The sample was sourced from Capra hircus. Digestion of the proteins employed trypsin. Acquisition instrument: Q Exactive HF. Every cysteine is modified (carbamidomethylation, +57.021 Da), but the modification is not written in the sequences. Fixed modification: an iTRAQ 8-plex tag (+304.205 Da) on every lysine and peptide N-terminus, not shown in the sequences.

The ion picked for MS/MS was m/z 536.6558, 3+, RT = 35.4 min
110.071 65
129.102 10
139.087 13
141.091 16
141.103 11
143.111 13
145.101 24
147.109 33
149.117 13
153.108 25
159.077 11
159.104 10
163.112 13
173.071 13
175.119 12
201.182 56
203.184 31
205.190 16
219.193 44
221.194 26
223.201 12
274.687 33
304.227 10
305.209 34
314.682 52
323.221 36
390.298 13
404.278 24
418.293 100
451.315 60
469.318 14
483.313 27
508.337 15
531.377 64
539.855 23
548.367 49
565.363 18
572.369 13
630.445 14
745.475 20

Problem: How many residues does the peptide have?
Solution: The peptide is 9 residues long.

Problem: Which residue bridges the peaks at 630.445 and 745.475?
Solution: Gap 115.030: aspartate (D), residue mass 115.027.

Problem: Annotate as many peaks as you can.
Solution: 451.315 -> y1 | 548.367 -> y2 | 274.687 -> y2^2+ | 418.293 -> b1 | 531.377 -> b2 | 630.445 -> b3 | 745.475 -> b4 | 390.298 -> a1 | 305.209 -> cleaved tag

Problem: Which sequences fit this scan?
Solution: LLVDSNNPK 99%

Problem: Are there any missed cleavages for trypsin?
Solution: Zero missed sites.

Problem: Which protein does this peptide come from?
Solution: DNA-directed RNA polymerase subunit (POLR2A, A0A452GBC5), residues 117 to 125 (shared; other genes: 2).

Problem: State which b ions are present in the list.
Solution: b1, b2, b3 and b4.

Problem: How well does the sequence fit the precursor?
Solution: By calculation the m/z is 536.6574, which means an error of -3.0 ppm.